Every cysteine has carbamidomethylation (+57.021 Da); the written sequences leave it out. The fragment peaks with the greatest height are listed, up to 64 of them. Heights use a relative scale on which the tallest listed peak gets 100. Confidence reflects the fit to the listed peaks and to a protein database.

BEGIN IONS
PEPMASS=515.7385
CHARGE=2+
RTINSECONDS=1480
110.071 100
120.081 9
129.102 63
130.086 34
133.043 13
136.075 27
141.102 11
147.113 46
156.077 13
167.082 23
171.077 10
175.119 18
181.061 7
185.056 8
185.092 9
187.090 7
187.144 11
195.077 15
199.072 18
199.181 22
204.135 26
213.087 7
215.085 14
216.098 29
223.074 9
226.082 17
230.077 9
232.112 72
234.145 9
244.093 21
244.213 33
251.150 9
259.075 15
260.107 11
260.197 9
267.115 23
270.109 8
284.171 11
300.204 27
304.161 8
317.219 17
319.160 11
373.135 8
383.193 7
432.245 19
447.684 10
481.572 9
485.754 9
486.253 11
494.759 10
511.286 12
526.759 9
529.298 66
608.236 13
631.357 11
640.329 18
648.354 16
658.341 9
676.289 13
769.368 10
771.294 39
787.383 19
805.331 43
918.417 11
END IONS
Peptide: NEEEPN[+0.9840]GIK (99%)
Modifications: deamidation on N6
Elemental formula: C42H67N11O19
Precursor mass error: +0.9 ppm
Share of listed intensity explained: 33%
Source protein: Ubiquitin carboxyl-terminal hydrolase (EHI_012290, C4LTM2)
Taxon: Entamoeba histolytica
Order not shown by the fragments: N1-E2
Interpreted peaks:
ion	m/z
y1-H2O	129.102
y1-NH3	130.086
y1	147.113
a2	216.098
b2-H2O	226.082
b2	244.093
y2	260.197
int PN[+0.9840]G	270.109
y3	317.219
b3	373.135
int PN[+0.9840]GI	383.193
y4	432.245
y5	529.298
y6-H2O	640.329
y6	658.341
y7-H2O	769.368
y7	787.383

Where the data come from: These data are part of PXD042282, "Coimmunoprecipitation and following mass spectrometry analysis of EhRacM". Source organism: Entamoeba histolytica HM-1:IMSS. Sample conditions: strain: HM-1:IMSS; material: trophozoites; genotype: empty vector (pEhEx-HA mock); treatment: DSP crosslinking; medium: BIS medium; extract: anti-HA co-immunoprecipitation eluate. Digestion was done with trypsin. The mass spectrometer was Orbitrap Fusion Lumos.